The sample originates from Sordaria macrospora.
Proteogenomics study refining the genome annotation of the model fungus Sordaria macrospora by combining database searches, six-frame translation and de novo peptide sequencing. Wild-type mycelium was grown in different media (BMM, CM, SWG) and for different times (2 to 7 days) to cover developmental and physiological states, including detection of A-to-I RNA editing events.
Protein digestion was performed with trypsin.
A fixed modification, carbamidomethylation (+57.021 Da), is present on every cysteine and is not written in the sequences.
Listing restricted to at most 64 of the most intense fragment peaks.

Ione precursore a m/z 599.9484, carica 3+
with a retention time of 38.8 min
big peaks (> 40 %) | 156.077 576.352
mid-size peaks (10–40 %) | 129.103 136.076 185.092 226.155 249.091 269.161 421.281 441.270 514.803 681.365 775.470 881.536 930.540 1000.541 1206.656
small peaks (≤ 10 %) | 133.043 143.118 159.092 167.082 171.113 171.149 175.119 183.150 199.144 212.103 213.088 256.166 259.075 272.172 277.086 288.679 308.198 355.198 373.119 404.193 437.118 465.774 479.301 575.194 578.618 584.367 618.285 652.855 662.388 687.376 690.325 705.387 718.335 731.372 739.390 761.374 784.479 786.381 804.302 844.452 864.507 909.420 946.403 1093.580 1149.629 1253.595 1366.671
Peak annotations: y1 at 156.08 | y2 at 269.16 | y4 at 479.30 | y5 at 576.35 | y5 2+ at 288.68 | y6 at 705.39 | y8 at 930.54 | y8 2+ at 465.77 | y11 2+ at 652.86 | y12 2+ at 681.37 | y13 2+ at 761.37 | b2 at 277.09 | b3 at 437.12 | b2-CH4SO at 213.09 | b2-H2O at 259.08 | b3-CH4SO at 373.12 | b7-CH4SO at 804.30 | a2 at 249.09 | precursor-CH4SO 3+ at 578.62 | internal PN at 212.10 | internal PK at 226.16 | internal PPI at 308.20 | internal PKE at 355.20 | internal PPII at 421.28 | internal PKEPPI at 662.39 | immonium C(cam) at 133.04 | immonium Y at 136.08
ID: M[Oxidation]ECGPNYPKEPPIIH [99%]
PTMs: oxidation on M1; Molecular formula: C79H120N20O24S2; Calculated monoisotopic mass: 1796.8226 Da; Precursor error: +0.4 ppm; Backbone bonds with an ion: 9 of 14; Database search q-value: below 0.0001; Measured neutral mass: 1796.823 Da; Specificity: one end was not made by the enzyme; Order not shown by the fragments: M1-E2, P5-Y7, P8-K9, P12-I13